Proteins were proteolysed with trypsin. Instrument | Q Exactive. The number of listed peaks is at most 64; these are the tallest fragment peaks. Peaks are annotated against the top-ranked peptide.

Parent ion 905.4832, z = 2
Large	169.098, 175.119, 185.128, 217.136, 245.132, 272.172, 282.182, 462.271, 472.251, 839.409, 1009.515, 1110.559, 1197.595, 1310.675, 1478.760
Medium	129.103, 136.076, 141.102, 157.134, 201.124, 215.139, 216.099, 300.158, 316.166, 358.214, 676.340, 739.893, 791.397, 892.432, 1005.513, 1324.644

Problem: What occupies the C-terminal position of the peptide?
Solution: R, arginine.

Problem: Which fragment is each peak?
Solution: 175.12 (y1 +R) | 472.25 (y4 +PAE) | 676.34 (y6 +GF) | 839.41 (y7 +Y) | 1009.52 (y9 +GI) | 1110.56 (y10 +T) | 1197.60 (y11 +S) | 1310.68 (y12 +I) | 1478.76 (y14 +PA) | 739.89 (y14²⁺) | 185.13 (b2 +IA) | 157.13 (a2) | 141.10 (internal PA-CO) | 169.10 (internal PA) | 201.12 (internal IS) | 282.18 (internal PAI) | 316.17 (internal AFP) | 136.08 (Y immonium)

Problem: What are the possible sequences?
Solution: IAFPAISTGIYGFPAER
Confidence in the match: near certain
Further peaks fit a co-eluting peptide: MLIEGFDLTAEEPFAK, 2+, precursor 905.95. Ions: 245.13 (b2) | 358.21 (b3) | 462.27 (y4) | 791.40 (y7) | 1324.64 (y12)